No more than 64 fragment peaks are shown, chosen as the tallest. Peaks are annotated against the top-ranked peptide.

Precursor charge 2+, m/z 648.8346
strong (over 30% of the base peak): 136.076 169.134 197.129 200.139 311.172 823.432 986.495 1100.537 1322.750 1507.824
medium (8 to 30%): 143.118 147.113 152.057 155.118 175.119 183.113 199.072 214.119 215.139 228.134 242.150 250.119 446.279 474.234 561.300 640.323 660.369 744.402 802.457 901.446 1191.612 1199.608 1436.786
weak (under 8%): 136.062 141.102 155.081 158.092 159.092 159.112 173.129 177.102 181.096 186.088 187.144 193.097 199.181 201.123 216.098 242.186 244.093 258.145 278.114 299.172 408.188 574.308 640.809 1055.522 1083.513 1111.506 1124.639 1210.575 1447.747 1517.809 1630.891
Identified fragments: immonium Y = 136.08 | y1-NH3 = 158.09 | a2 = 169.13 | y1 = 175.12 | b2 = 197.13 | int VN = 214.12 | int NY-CO = 250.12 | int NY = 278.11 | b3 = 311.17 | b4 = 474.23 | y5 = 561.30 | precursor-NH3(2+) = 640.32 | y6 = 660.37 | y7 = 823.43 | y8 = 986.50 | y9-NH3 = 1083.51 | y9 = 1100.54 | y10 = 1199.61
Assignment: PVNYYVDTAVR
Confidence: firm, 99%
Theoretical neutral mass: 1295.6510 Da
Protein: Small ribosomal subunit protein uS3 (Rps3, P62908)
Measured neutral mass: 1295.655 Da
Peptide ends: one end was not made by the enzyme
Stretches of unproven order: D7-V10

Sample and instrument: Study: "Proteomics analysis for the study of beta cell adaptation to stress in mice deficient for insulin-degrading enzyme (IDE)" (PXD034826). Sample organism: Mus musculus. Experimental condition: strain: NOD; material: pancreatic islets. Digestion enzyme: trypsin. Instrument | timsTOF. Fragment peaks have been charge-reduced to 1+ wherever their charge could be determined.